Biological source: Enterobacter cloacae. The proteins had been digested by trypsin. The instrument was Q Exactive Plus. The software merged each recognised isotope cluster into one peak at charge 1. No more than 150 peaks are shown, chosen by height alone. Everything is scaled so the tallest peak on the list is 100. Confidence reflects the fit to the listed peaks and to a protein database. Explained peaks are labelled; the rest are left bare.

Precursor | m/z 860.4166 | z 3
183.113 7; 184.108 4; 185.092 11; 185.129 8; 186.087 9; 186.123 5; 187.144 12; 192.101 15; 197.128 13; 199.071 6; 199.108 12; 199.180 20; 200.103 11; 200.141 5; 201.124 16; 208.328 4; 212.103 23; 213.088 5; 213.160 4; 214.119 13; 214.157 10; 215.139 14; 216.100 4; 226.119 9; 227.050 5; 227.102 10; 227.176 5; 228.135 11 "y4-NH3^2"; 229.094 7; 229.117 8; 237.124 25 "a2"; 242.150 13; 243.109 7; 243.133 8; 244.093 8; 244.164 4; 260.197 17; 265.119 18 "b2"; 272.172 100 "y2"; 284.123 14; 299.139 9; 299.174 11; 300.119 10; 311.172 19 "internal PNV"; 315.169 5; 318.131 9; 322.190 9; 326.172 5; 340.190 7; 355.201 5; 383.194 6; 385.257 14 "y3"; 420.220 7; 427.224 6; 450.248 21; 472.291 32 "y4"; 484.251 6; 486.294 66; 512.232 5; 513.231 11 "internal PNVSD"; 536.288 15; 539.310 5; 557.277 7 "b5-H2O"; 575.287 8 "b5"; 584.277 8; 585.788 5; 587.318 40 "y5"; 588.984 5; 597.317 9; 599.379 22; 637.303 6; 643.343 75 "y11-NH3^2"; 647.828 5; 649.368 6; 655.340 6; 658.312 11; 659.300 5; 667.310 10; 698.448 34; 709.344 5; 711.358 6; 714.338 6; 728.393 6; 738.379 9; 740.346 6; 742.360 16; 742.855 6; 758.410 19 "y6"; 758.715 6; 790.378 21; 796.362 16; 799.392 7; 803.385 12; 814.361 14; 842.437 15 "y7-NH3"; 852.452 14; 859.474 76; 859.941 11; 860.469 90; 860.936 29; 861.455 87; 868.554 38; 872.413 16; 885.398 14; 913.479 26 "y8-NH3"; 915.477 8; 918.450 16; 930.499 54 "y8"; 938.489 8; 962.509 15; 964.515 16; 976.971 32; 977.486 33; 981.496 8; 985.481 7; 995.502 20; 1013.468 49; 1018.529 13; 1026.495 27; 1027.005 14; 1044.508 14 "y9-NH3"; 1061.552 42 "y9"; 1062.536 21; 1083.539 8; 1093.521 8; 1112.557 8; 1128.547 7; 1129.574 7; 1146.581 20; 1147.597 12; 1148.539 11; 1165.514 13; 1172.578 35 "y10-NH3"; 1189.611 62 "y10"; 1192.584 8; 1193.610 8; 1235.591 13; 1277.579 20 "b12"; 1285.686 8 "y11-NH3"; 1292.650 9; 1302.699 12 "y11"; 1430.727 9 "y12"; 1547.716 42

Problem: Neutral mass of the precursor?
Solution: Take the m/z, subtract 1.00728, multiply what remains by 3, and you get 2578.228 Da.

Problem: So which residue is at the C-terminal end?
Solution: It is arginine (R).

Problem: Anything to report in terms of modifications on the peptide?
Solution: Yes (carbamylation on K18).

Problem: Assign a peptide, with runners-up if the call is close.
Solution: YTPNVSDATEAQIQMATK(carb)DSIPR
How sure: 90%

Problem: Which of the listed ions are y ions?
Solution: y2, y3, y4, y5, y6, y8, y9, y10, y11 and y12.

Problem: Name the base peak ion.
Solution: m/z 272.172 is y2: the last 2 residues (PR), charge 1+.

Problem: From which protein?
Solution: Cytochrome bd-I ubiquinol oxidase subunit CydA (DN595_08090, A0AB37VKG4), residues 360 to 382 (shared; other genes: 6).

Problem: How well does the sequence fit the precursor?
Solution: The error is -2.1 ppm relative to the theoretical m/z of 860.4184.